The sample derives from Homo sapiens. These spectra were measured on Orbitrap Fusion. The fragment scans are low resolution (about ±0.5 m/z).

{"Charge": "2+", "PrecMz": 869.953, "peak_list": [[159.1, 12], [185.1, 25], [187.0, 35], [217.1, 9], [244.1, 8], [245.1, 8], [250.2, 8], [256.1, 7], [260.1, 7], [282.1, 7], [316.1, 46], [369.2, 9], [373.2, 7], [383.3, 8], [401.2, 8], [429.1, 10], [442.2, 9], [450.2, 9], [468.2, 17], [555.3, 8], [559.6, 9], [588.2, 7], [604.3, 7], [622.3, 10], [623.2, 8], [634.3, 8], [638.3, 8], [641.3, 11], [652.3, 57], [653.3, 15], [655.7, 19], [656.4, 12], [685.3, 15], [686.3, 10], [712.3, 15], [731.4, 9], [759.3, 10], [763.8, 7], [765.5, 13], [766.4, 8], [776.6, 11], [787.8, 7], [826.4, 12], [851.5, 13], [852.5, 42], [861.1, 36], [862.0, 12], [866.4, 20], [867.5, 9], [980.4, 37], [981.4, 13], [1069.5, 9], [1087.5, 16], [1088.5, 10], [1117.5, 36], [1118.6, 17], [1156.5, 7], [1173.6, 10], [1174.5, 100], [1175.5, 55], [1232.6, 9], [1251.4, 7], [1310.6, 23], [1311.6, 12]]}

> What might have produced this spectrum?
GEELK[Label:13C(6)15N(2)]GHNTLPSPWR[Label:13C(6)15N(4)] (0.99)

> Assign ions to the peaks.
- 185.1: y1
- 468.2: y3
- 555.3: y4
- 652.3: y5
- 765.5: y6
- 866.4: y7
- 980.4: y8
- 1117.5: y9
- 1174.5: y10
- 1310.6: y11
- 656.4: y11^2
- 712.3: y12^2
- 187.0: b2
- 316.1: b3
- 429.1: b4
- 622.3: b6
- 759.3: b7
- 1087.5: b10
- 450.2: y3-18
- 634.3: y5-18
- 1156.5: y10-18
- 604.3: b6-18
- 1069.5: b10-18
- 401.2: a4
- 731.4: a7
- 861.1: precursor-18^2
- 653.3: y5 iso1
- 766.4: y6 iso1
- 867.5: y7 iso1
- 981.4: y8 iso1
- 1088.5: b10 iso1
- 1118.6: y9 iso1
- 1175.5: y10 iso1
- 1311.6: y11 iso1

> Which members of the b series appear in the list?
b2, b3, b4, b6, b7 and b10.

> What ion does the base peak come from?
m/z 1174.5 corresponds to y10, i.e. the last 10 residues (GHNTLPSPWR), charge 1+.